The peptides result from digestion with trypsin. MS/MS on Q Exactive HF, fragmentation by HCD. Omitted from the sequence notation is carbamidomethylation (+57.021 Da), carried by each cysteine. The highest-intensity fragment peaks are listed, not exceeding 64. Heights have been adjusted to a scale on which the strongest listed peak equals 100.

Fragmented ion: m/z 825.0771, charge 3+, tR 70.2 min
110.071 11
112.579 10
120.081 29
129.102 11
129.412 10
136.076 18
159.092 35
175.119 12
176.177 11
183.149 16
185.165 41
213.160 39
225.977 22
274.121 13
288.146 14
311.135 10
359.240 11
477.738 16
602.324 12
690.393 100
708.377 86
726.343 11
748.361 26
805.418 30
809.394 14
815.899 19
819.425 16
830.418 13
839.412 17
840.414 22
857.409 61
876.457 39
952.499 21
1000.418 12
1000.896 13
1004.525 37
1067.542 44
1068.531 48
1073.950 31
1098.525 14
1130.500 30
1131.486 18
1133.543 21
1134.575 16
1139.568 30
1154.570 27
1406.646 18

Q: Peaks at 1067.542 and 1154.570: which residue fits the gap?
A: Difference 87.028, in line with serine (S) (residue mass 87.032).

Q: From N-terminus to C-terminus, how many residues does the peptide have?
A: Peptide length = 22 residues.

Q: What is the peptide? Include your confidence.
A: MRPASWGAPISWEQADPFASLR
Confidence in the match: 99%

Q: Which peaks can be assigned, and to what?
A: y1 +R at 175.119 | y6 at 690.393 | y7 +D at 805.418 | y8 +A at 876.457 | y9 +Q at 1004.525 | y10 +E at 1133.543 | y12 +SW at 1406.646 | b2 +MR at 288.146 | b8 at 857.409 | b9 2+ +P at 477.738 | b10 +I at 1067.542 | b11 +S at 1154.570 | b8-H2O at 839.412 | b13-H2O 2+ at 726.343 | immonium F at 120.081 | immonium W at 159.092

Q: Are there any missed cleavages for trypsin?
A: Count: 0.